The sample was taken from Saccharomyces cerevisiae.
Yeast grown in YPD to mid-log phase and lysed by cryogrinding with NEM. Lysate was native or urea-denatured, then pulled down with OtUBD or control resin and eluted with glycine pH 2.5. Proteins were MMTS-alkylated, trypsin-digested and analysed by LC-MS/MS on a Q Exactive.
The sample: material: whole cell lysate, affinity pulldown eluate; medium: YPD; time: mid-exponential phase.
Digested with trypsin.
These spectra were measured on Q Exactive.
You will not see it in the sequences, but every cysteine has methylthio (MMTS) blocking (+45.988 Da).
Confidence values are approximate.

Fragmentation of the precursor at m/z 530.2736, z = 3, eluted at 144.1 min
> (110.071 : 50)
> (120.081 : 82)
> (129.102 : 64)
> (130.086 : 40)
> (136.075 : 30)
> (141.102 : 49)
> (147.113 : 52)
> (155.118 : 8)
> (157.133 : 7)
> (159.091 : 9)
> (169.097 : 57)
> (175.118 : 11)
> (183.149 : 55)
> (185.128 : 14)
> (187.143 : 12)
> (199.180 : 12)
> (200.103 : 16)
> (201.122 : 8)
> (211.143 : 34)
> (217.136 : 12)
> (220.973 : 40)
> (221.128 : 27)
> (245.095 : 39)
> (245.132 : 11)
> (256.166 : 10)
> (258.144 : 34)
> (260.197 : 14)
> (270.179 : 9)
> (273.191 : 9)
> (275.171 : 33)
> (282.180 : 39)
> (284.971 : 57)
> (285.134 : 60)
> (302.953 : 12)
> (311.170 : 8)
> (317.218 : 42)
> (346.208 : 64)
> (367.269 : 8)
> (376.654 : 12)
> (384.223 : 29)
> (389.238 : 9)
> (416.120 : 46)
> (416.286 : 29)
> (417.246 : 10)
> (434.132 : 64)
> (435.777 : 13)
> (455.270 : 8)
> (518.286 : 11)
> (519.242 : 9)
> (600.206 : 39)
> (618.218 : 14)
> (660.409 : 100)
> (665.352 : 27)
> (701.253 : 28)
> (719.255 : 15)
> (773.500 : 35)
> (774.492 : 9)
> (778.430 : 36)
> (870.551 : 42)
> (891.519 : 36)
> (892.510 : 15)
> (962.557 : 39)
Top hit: HFCPSTPIMLVGLK - 0.99
Theoretical neutral mass: 1587.7975 Da
Precursor error: +0.9 ppm
Intensity explained: 53%
Taxon: Saccharomyces cerevisiae
Observed mass: 1587.799 Da
Residues whose order the peaks leave open: H1-F2, P4-S5, M9-L10
Annotation:
> (110.071 : 50) imm(H)
> (120.081 : 82) imm(F)
> (129.102 : 64) y1-H2O
> (130.086 : 40) y1-NH3
> (136.075 : 30) unknown
> (141.102 : 49) unknown
> (147.113 : 52) y1
> (155.118 : 8) unknown
> (157.133 : 7) unknown
> (159.091 : 9) unknown
> (169.097 : 57) unknown
> (175.118 : 11) unknown
> (183.149 : 55) int(PI-CO)
> (185.128 : 14) unknown
> (187.143 : 12) unknown
> (199.180 : 12) unknown
> (200.103 : 16) unknown
> (201.122 : 8) unknown
> (211.143 : 34) int(PI)
> (217.136 : 12) int(IM-CO)
> (220.973 : 40) unknown
> (221.128 : 27) unknown
> (245.095 : 39) unknown
> (245.132 : 11) int(IM)
> (256.166 : 10) unknown
> (258.144 : 34) unknown
> (260.197 : 14) y2
> (270.179 : 9) int(LVG)
> (273.191 : 9) unknown
> (275.171 : 33) unknown
> (282.180 : 39) unknown
> (284.971 : 57) unknown
> (285.134 : 60) b2
> (302.953 : 12) unknown
> (311.170 : 8) unknown
> (317.218 : 42) y3
> (346.208 : 64) unknown
> (367.269 : 8) unknown
> (376.654 : 12) unknown
> (384.223 : 29) unknown
> (389.238 : 9) unknown
> (416.120 : 46) b3-H2O
> (416.286 : 29) y4
> (417.246 : 10) unknown
> (434.132 : 64) b3
> (435.777 : 13) y8++
> (455.270 : 8) int(PIML)
> (518.286 : 11) unknown
> (519.242 : 9) unknown
> (600.206 : 39) b5-H2O
> (618.218 : 14) b5
> (660.409 : 100) y6
> (665.352 : 27) unknown
> (701.253 : 28) b6-H2O
> (719.255 : 15) b6
> (773.500 : 35) y7
> (774.492 : 9) unknown
> (778.430 : 36) unknown
> (870.551 : 42) y8
> (891.519 : 36) unknown
> (892.510 : 15) unknown
> (962.557 : 39) unknown